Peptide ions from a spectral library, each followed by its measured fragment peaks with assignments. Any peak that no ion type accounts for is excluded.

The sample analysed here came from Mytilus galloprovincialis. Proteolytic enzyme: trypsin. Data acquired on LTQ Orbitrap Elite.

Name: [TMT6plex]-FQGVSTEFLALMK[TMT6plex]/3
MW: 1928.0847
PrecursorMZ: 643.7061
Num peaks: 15
120.081 100 imm F
230.172 71 intact tag
376.278 52 y(1)
505.301 28 b(2)
507.319 79 y(2)
562.321 58 b(3)
620.402 52 y(3)
633.396 19 a(4)
661.391 59 b(4)
691.441 52 y(4)
730.414 27 b(5)-H2O
748.420 39 b(5)
804.528 29 y(5)
831.458 18 b(6)-H2O
978.517 77 b(7)
Match confidence: firm

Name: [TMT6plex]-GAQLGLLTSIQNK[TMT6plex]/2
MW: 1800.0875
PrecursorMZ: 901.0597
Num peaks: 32
101.072 3 imm Q
230.172 100 intact tag
259.199 5 a(1)
287.194 18 b(1)
330.236 21 a(2)
358.231 26 b(2)
376.279 22 y(1)
458.295 18 a(3)
473.296 2 y(2)-NH3
486.291 52 b(3)
490.322 19 y(2)
571.380 13 a(4)
599.377 23 b(4)
601.350 6 y(3)-NH3
618.379 17 y(3)
628.405 2 a(5)
656.397 54 b(5)
731.464 6 y(4)
741.487 22 a(6)
769.482 46 b(6)
818.499 8 y(5)
854.576 6 a(7)
882.566 22 b(7)
919.547 10 y(6)
965.602 5 b(8)-H2O
983.607 14 b(8)
1032.631 8 y(7)
1042.647 6 a(9)
1052.633 5 b(9)-H2O
1070.649 11 b(9)
1165.725 3 b(10)-H2O
1202.732 9 y(9)
Match confidence: firm

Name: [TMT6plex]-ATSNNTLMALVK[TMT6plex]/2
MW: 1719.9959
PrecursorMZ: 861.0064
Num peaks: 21
230.170 100 intact tag
273.212 17 a(1)
301.207 18 b(1)
374.259 7 a(2)
376.275 31 y(1)
402.254 16 b(2)
475.343 19 y(2)
489.287 11 b(3)
575.333 6 a(4)
588.427 13 y(3)
603.330 14 b(4)
659.464 14 y(4)
689.373 8 a(5)
717.372 30 b(5)
790.427 12 a(6)
818.422 26 b(6)
903.585 7 y(6)
931.503 37 b(7)
1045.516 7 b(8)-NH3
1062.542 27 b(8)
1133.579 23 b(9)
Match confidence: firm

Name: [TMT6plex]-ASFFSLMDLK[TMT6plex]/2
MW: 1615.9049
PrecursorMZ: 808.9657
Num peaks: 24
120.082 9 imm F
230.172 100 intact tag
273.214 21 a(1)
301.209 23 b(1)
360.246 9 a(2)
376.278 20 y(1)
388.242 26 b(2)
489.363 34 y(2)
507.316 25 a(3)
517.299 4 b(3)-H2O
535.312 30 b(3)
604.394 7 y(3)
654.384 12 a(4)
682.382 22 b(4)
735.429 6 y(4)
741.419 6 a(5)
751.403 8 b(5)-H2O
769.413 38 b(5)
848.514 7 y(5)
854.503 5 a(6)
882.496 11 b(6)
935.550 6 y(6)
1013.540 5 b(7)
1128.562 26 b(8)
Match confidence: firm